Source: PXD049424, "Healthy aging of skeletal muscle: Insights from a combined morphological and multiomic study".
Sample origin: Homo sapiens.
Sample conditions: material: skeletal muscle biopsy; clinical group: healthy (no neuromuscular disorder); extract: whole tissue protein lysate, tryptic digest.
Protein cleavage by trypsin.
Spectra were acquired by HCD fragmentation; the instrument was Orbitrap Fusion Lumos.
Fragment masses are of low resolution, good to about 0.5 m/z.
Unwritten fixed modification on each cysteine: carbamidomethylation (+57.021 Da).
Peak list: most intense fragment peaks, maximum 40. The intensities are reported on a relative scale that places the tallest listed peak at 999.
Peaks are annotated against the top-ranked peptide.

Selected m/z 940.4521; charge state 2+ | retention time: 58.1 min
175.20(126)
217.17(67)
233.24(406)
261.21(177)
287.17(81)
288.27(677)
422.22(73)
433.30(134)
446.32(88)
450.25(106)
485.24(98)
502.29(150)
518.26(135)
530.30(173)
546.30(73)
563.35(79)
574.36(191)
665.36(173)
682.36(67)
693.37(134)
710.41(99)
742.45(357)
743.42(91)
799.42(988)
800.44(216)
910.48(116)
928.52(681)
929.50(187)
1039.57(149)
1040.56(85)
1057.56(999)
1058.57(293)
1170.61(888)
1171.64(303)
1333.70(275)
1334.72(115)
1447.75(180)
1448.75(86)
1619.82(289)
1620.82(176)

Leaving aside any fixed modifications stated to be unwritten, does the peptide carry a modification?
No, nothing to report.

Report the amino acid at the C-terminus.
Arginine (R).

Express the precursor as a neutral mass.
It comes to 1878.890 Da, via (m/z − 1.00728) × 2.

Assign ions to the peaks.
* 175.20 = y1
* 288.27 = y2
* 574.36 = y5
* 742.45 = y7
* 799.42 = y8
* 928.52 = y9
* 1057.56 = y10
* 1170.61 = y11
* 1333.70 = y12
* 1447.75 = y13
* 1619.82 = y15
* 261.21 = b2
* 433.30 = b4
* 710.41 = b6
* 910.48 = y9-18
* 1039.57 = y10-18
* 530.30 = b5-17
* 693.37 = b6-17
* 233.24 = a2
* 682.36 = a6
* 743.42 = y7 isotope
* 800.44 = y8 isotope
* 929.50 = y9 isotope
* 1058.57 = y10 isotope
* 1171.64 = y11 isotope
* 1334.72 = y12 isotope
* 1448.75 = y13 isotope
* 1620.82 = y15 isotope

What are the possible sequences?
FLGDNYLEEGPAGNDIR 90%

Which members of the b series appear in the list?
b2, b4 and b6.